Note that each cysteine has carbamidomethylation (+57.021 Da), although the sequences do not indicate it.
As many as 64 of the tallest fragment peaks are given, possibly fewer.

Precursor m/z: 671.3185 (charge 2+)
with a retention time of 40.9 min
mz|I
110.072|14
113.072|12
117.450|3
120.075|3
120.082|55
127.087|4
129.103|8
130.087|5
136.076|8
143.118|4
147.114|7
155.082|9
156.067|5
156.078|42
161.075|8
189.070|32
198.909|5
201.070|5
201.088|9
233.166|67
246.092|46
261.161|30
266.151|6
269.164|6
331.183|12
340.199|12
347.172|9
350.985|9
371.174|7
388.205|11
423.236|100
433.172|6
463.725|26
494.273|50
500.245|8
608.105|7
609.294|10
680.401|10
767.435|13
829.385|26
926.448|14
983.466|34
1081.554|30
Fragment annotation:
110.072  imm. H
127.087  int GP-CO
136.076  imm. Y
155.082  int GP
156.078  y1
161.075  a2
189.070  b2
246.092  b3
269.164  y2
423.236  y4
433.172  int PGYD
463.725  y9++
494.273  y5
609.294  y6
829.385  y8
926.448  y9
983.466  y10
Leading candidate: GMGLGPGYDAPGLH (confident)
Modified residues: none
Precursor mass error: +3.1 ppm
Intensity explained: 55%
Species: Homo sapiens
Measured neutral mass: 1340.622 Da
Stretches of unproven order: G1-M2, G7-Y8, P11-G12

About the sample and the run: Organism of origin: Homo sapiens. Fragmented using HCD.